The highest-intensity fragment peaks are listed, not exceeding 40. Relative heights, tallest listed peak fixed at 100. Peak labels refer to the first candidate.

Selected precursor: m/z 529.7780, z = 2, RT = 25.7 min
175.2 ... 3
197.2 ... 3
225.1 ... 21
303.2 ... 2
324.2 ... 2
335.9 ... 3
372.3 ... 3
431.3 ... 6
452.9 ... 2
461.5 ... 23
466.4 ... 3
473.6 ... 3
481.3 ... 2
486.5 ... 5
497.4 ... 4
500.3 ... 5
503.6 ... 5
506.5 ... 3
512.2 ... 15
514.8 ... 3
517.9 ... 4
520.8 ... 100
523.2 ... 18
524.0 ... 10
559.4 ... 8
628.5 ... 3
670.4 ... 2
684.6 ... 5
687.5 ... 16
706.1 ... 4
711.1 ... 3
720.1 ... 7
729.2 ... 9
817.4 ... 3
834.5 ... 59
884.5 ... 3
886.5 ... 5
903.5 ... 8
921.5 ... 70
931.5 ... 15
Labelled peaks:
y1	175.2
y2	303.2
y3	431.3
y4	559.4
y5	687.5
y6	834.5
y7	921.5
y7(2+)	461.5
b2	225.1
b3	372.3
b4	500.3
b5	628.5
b7	884.5
y5-17	670.4
y6-17	817.4
y7-18	903.5
a2	197.2
p-18(2+)	520.8
Sequence: HSFQKQQR
Probability correct: 99%
PTMs: none; Formula: C45H71N17O13; Theoretical neutral mass: 1057.5417 Da; Precursor error: -0.3 ppm; Explained intensity: 72%; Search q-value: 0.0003; From protein: Alpha-adducin (ADD1, A0A6J0V1Q7); Residues: 434-441; Species: Pogona vitticeps; Residues the ladder does not order: none

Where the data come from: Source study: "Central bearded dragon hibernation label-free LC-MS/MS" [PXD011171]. The sample comes from Pogona vitticeps. The study profiles transcriptome and proteome changes across the hibernation season in a reptile, the central bearded dragon. Brain, heart and skeletal muscle were taken from three male animals per time point; proteomics compared late hibernation with 2 months post-arousal using label-free quantification. Protease: trypsin. The mass spectrometer was Orbitrap Fusion Lumos. The fragment scans are low resolution (about ±0.5 m/z).